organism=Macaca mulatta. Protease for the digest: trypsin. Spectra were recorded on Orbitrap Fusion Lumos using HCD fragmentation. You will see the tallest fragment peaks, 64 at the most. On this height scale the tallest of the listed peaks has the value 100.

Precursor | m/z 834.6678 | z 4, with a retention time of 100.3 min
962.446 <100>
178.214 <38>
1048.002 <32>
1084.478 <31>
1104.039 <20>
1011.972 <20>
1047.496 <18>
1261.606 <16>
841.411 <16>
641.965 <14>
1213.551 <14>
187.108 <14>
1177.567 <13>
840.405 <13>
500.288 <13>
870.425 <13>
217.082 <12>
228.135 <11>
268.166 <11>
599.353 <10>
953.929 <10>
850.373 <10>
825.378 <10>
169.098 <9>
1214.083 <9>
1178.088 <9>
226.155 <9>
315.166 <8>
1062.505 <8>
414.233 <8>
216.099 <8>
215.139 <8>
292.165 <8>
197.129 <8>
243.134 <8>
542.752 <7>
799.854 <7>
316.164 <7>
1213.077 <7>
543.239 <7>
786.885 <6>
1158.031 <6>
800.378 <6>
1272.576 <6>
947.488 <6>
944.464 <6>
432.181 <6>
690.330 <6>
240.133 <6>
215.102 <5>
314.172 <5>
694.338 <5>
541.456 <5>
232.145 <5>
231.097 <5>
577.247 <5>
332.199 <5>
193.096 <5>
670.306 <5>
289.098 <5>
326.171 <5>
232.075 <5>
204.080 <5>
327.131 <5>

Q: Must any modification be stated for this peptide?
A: Yes (carbamidomethylation on C24 and carbamidomethylation on C26).

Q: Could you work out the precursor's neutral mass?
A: Mass (neutral) 3334.642 Da, computed as (m/z − 1.00728) × 4.

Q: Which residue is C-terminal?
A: Arginine, symbol R.

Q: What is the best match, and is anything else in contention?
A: VSVQLEASPAFLAVPVEKEQEPHC(cam)IC(cam)ANGR [firm]

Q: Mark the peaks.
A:
962.446 → y16²⁺
1048.002 → y18²⁺ isotope
1084.478 → y9
1104.039 → y19²⁺
1011.972 → y17²⁺
1047.496 → y18²⁺
1261.606 → y22²⁺
841.411 → y22³⁺
641.965 → y16³⁺
187.108 → b2
1177.567 → y20²⁺
500.288 → int PAFLA
870.425 → y23³⁺
228.135 → int VQ
268.166 → b3-H2O
599.353 → int PAFLAV
953.929 → y16-NH3²⁺
850.373 → y7
169.098 → b2-H2O
315.166 → int SVQ
414.233 → b4
215.139 → int LE-CO
197.129 → int VP
243.134 → int LE
542.752 → y9²⁺
799.854 → y13²⁺
316.164 → int PAF
1213.077 → y21²⁺
690.330 → y6
314.172 → int LEA
577.247 → y5
326.171 → int PVE
232.075 → int C(cam)A
204.080 → int C(cam)A-CO

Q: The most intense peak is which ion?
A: m/z 962.446 is due to y16²⁺, that is, the last 16 residues (PVEKEQEPHCICANGR), charge 2+.

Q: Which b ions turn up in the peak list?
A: b2 and b4.

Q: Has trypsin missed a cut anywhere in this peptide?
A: 1 missed: after K18.

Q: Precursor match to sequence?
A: The calculated value is m/z 834.6682, and the resulting error is -0.5 ppm.